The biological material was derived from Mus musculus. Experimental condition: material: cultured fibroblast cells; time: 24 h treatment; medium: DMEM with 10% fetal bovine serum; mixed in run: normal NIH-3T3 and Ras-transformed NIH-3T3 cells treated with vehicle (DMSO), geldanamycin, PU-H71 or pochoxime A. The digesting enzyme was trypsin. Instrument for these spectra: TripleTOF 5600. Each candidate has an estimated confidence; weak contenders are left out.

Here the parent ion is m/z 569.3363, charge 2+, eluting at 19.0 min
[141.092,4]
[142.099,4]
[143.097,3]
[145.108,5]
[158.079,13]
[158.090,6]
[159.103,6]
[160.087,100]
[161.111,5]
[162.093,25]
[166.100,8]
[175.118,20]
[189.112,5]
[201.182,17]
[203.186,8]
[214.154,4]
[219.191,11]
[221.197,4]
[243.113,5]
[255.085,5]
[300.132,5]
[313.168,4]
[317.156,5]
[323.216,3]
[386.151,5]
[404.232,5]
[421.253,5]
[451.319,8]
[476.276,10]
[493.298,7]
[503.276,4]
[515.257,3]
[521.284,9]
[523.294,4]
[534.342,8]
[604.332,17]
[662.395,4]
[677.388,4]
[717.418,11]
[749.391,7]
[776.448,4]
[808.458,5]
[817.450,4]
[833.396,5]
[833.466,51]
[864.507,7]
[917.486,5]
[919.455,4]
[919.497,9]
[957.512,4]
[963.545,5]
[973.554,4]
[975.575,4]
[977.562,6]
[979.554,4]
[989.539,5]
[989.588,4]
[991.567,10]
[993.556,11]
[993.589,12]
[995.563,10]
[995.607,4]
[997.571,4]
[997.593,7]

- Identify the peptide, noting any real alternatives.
  [+304.2054]-GNQIFVR
Est. probability: 0.98

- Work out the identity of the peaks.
  y1-NH3 158.090
y1 175.118
y3-NH3 404.232
y3 421.253
b2 476.276
y4 534.342
b3 604.332
y5 662.395
b4 717.418
y6 776.448
b6 963.545

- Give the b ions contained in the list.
  b2, b3, b4 and b6.